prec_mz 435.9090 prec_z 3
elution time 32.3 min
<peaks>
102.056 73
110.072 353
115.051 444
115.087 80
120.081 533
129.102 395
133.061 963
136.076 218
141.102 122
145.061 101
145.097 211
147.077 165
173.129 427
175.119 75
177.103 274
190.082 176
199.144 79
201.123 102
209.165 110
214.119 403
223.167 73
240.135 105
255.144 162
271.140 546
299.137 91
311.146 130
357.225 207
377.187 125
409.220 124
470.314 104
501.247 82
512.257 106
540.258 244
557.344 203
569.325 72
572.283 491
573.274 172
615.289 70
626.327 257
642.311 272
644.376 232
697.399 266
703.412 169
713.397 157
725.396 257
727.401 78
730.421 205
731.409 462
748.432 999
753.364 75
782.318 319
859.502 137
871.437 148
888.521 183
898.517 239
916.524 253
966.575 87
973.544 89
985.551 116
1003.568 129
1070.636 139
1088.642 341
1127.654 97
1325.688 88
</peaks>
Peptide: SLRISSSKGSLGGG
Probability: 99%
Theoretical neutral mass: 1304.7048 Da; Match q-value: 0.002; Protein's organism: Homo sapiens; Neutral mass: 1304.705 Da; Residues whose order the peaks leave open: S1-L2
Peak labels:
y2	133.061
y3	190.082
b2	201.123
b3	357.225
b4	470.314
b5	557.344
b6	644.376
b7	731.409
b8	859.502
b9	916.524
b10	1003.568
y2-H2O	115.051
b7-H2O	713.397
b9-H2O	898.517
b10-H2O	985.551
a2	173.129
a7	703.412

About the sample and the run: The material is from Homo sapiens. There was no protease digestion in this experiment. The mass spectrometer used for acquisition was Q Exactive.